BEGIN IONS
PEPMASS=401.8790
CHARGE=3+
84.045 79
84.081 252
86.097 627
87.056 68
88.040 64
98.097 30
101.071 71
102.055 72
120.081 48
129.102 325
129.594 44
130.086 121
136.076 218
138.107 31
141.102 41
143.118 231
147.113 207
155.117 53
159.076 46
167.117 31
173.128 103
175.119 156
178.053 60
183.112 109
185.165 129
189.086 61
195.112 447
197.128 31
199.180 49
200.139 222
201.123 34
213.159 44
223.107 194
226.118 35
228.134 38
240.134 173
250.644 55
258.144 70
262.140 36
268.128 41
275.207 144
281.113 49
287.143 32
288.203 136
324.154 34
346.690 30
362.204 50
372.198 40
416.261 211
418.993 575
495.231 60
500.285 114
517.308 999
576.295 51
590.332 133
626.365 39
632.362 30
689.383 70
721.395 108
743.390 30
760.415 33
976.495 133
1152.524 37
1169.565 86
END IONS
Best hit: NLSEQELDKK
Probability correct: 0.95
Competing matches: none
Elemental formula: C50H86N14O20 | Theoretical neutral mass: 1202.6143 Da | Explained intensity: 33% | Backbone bonds with an ion: 5 of 9 | Species: Flavobacterium johnsoniae
Labelled peaks: {"84.045": "immonium E-H2O", "84.081": "immonium K-NH3", "86.097": "immonium L/I", "87.056": "a1+", "88.040": "immonium D", "101.071": "immonium Q", "102.055": "immonium E", "129.102": "y1-H2O+", "129.594": "y2-NH3++", "130.086": "y1-NH3+", "138.107": "y2++", "147.113": "y1+", "200.139": "a2+", "228.134": "b2+", "275.207": "y2+", "372.198": "y6-NH3++", "632.362": "y5+", "743.390": "y6-NH3+", "760.415": "y6+", "976.495": "y8+"}

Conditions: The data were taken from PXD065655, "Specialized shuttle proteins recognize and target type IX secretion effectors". Sample origin: Flavobacterium johnsoniae. Recorded for this sample: strain: CJ1827 (streptomycin-resistant derivative of ATCC 17061); material: cell lysate; medium: Casitone Yeast Extract (CYE); extract: anti-GFP co-immunoprecipitation after DSSO cross-linking. For digestion, trypsin was used. Acquired on Q Exactive Plus. The peak lists were processed by MaxQuant, which moves fragments of known charge to their 1+ m/z.